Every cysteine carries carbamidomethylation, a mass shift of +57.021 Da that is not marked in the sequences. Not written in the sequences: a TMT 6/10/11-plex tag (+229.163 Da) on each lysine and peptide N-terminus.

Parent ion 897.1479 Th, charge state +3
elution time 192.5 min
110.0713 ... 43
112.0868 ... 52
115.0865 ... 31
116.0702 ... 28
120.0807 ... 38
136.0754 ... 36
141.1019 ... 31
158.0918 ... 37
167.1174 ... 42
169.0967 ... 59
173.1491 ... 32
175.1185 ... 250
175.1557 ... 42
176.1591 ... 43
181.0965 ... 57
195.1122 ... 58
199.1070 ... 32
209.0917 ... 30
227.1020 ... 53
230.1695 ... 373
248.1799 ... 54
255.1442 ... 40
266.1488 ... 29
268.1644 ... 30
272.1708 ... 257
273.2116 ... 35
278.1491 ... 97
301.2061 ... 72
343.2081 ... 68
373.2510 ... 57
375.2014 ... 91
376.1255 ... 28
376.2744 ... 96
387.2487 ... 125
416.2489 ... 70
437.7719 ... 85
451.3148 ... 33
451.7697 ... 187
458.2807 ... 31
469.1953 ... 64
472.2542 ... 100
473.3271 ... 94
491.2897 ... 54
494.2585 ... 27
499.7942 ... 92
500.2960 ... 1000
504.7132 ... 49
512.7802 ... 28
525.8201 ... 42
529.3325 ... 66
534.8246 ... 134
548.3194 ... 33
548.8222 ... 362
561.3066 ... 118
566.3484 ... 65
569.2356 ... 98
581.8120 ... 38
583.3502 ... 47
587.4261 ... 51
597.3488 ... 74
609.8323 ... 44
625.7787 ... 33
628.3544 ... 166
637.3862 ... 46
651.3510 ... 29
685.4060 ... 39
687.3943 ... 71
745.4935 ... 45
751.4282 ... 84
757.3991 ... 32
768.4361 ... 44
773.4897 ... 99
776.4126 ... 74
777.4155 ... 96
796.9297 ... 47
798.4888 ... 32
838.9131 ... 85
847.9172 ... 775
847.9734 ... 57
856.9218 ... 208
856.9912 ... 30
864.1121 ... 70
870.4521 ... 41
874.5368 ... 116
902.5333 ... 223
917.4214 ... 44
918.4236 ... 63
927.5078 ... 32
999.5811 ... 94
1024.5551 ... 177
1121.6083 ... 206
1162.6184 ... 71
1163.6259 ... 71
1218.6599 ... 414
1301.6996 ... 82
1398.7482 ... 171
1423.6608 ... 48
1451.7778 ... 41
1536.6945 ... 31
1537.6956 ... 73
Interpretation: KGEEPPPPT[+79.9663]PPPAVEPLGWR
Match confidence: 99%
Mods: phosphorylation on T9
Molecular formula: C116[13C]8H192N27[15N]2O35P
Calculated monoisotopic mass: 2688.4082 Da
Precursor mass error: +5.1 ppm
Backbone bonds with an ion: 13 of 19
Peak identities: y1 = 175.1185, y5 = 628.3544, y6 = 757.3991, y8 = 927.5078, y9 = 1024.5551, y9(2+) = 512.7802, y10 = 1121.6083, y10(2+) = 561.3066, y11 = 1218.6599, y11(2+) = 609.8323, b1 = 587.4261, b3 = 773.4897, b3(2+) = 387.2487, b4 = 902.5333, b4(2+) = 451.7697, b5 = 999.5811, b5(2+) = 500.2960, b6(2+) = 548.8222, b7(2+) = 597.3488, y1-NH3 = 158.0918, y12-H3PO4 = 1301.6996, y12-H3PO4(2+) = 651.3510, y13-H3PO4 = 1398.7482, y15-H3PO4(2+) = 796.9297, b5-H2O(2+) = 491.2897, b9-H3PO4(2+) = 687.3943, a3 = 745.4935, a4 = 874.5368, internal PA-CO = 141.1019, internal PP-CO = 167.1174, internal PA = 169.0967, internal PP = 195.1122, internal EP-CO = 199.1070, internal EP-H2O = 209.0917, internal EP = 227.1020, internal PPA = 266.1488, internal PAV = 268.1644, internal PPT[+79.9663] = 376.1255, internal PPAVE = 494.2585, imm R-NH3 = 112.0868, cleaved tag = 230.1695

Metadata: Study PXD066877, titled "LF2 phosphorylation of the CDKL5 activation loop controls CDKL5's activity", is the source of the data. The origin of the sample is Chlamydomonas reinhardtii. Sample details: method: TMT 6-plex, Q Exactive Plus. Proteolytic enzyme: trypsin. The fragmentation method was HCD.